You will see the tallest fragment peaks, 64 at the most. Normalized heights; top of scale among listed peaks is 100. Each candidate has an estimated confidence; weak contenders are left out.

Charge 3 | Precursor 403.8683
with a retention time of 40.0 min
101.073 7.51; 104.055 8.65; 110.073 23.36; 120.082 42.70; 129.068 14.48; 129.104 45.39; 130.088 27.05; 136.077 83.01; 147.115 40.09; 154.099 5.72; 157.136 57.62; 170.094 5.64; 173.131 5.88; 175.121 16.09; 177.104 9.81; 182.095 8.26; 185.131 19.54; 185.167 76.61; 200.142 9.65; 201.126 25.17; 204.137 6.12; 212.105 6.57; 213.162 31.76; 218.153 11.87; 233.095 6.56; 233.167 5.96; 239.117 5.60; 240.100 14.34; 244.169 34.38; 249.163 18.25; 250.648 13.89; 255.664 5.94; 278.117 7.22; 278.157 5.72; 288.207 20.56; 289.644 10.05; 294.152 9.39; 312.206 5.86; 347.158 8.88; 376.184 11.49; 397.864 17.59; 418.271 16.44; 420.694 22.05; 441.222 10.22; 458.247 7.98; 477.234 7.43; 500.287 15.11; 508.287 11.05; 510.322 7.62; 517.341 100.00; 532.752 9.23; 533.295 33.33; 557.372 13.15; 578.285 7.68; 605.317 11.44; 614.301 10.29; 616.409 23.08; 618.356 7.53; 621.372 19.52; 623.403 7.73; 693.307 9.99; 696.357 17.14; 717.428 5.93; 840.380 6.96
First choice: QQLFDHYMK
Estimated confidence: 99%
Modified residues: none
Formula: C55H80N14O15S
Error: +15.1 ppm
Backbone bonds with an ion: 7 of 8
Order taken from the database: none
Peak annotations:
mz,ion
101.073,a1
104.055,immonium M
110.073,immonium H
120.082,immonium F
129.104,y1-H2O
130.088,y1-NH3
136.077,immonium Y
147.115,y1
239.117,b2-H2O
240.100,b2-NH3
278.157,y2
289.644,y4++
347.158,y5++
376.184,b6-H2O++
397.864,prec-H2O+++
420.694,y6++
441.222,y3
477.234,y7++
532.752,y8-NH3++
578.285,y4
614.301,b5-H2O
693.307,y5
840.380,y6

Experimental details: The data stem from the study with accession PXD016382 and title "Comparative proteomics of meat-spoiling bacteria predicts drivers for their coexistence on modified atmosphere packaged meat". Proteins were digested with trypsin. Spectra were acquired by HCD fragmentation; the instrument was Q Exactive HF-X.